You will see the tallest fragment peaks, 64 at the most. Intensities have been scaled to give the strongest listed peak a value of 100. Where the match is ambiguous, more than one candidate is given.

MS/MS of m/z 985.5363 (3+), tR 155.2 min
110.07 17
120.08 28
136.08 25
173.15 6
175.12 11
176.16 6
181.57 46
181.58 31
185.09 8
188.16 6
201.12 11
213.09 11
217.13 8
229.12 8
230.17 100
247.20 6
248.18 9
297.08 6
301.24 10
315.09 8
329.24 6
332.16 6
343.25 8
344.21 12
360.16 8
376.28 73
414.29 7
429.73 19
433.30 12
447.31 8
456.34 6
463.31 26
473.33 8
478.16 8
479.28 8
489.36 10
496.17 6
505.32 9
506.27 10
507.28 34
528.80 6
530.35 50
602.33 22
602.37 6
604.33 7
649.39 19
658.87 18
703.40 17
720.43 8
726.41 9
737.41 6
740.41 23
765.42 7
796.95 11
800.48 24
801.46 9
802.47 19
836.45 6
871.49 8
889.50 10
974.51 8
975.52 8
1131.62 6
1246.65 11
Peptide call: [+229.1629]-VEREDVVFLYLIEM[+15.9949]DSQLPGK[+229.1629] (99%)
PTMs: a TMT 6/10/11-plex tag on the N-terminus, oxidation on M14 and a TMT 6/10/11-plex tag on K21
Monoisotopic mass: 2953.5876 Da
Precursor error: -0.2 ppm
Cleavages seen: 10 of 20
Species: Mus musculus
Annotation:
120.08	Imm-F
136.08	Imm-Y
230.17	intact tag
301.24	a1
329.24	b1
376.28	y1
429.73	b5++
433.30	y2
478.16	int. M[+15.9949]DSQ
528.80	b7++
530.35	y3
602.33	b8++
658.87	b9++
740.41	b10++
796.95	b11++

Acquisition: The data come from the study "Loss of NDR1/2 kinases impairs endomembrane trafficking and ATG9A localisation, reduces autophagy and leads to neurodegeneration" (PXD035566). The sample was taken from Mus musculus. Protease: trypsin. Setup: Orbitrap Eclipse, HCD.